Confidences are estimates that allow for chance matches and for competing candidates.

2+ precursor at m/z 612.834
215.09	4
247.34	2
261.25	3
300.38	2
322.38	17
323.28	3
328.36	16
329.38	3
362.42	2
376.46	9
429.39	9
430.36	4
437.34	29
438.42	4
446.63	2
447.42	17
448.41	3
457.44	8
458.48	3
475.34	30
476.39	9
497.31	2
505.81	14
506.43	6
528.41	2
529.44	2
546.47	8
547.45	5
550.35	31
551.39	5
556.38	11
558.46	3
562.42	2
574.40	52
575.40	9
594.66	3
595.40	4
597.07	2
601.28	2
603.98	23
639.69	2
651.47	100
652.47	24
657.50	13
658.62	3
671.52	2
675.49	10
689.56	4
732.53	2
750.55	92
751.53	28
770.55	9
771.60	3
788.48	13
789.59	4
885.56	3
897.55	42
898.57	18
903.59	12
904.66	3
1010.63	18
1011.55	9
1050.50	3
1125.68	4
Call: VDLFVTLDFR
Probability correct: 99%
Alternatives: none
Modified residues: none | Elemental formula: C58H89N13O16 | Calculated monoisotopic mass: 1223.6550 Da | Backbone bonds with an ion: 8 of 9 | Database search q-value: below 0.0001 | Measured neutral mass: 1223.653 Da | Order not fixed by the main ion series: F9-R10
Marked peaks:
* 322.38 = y2
* 437.34 = y3
* 550.35 = y4
* 651.47 = y5
* 750.55 = y6
* 897.55 = y7
* 1010.63 = y8
* 505.81 = y8++
* 1125.68 = y9
* 215.09 = b2
* 328.36 = b3
* 475.34 = b4
* 574.40 = b5
* 675.49 = b6
* 788.48 = b7
* 903.59 = b8
* 732.53 = y6-H2O
* 457.44 = b4-H2O
* 556.38 = b5-H2O
* 657.50 = b6-H2O
* 770.55 = b7-H2O
* 885.56 = b8-H2O
* 300.38 = a3
* 447.42 = a4
* 546.47 = a5
* 603.98 = precursor-H2O++
* 438.42 = y3 M+1
* 458.48 = b4-H2O M+1
* 476.39 = b4 M+1
* 551.39 = y4 M+1
* 575.40 = b5 M+1
* 652.47 = y5 M+1
* 658.62 = b6-H2O M+1
* 751.53 = y6 M+1
* 771.60 = b7-H2O M+1
* 789.59 = b7 M+1
* 898.57 = y7 M+1
* 904.66 = b8 M+1
* 1011.55 = y8 M+1

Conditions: Species listed for the study: Bathymodiolus thermophilus and Bathymodiolus azoricus. Sample conditions: material: gill tissue. For digestion, trypsin was used. Fragment masses are of low resolution, good to about 0.5 m/z.